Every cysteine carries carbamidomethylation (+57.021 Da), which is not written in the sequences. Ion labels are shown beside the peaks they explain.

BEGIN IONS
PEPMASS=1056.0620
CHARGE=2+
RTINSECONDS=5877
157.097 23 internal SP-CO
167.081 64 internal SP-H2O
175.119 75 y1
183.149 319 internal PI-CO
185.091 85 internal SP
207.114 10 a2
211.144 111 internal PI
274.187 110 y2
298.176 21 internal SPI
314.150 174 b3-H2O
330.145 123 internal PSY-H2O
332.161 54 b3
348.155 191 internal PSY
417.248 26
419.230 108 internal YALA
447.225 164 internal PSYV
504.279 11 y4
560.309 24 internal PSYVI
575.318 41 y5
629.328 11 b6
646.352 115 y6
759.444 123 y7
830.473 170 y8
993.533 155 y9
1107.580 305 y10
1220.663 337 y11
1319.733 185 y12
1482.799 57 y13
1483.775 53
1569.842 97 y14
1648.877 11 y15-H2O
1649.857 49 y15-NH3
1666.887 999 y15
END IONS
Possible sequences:
- FSPIPSYVINYALAATEVR: 0.99
PTMs: none
Elemental formula: C99H151N23O28
Residues whose order the peaks leave open: F1-P3, T16-E17

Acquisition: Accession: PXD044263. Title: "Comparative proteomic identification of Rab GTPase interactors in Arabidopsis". The sample is from Arabidopsis thaliana. Digest: trypsin. MS used: Q Exactive.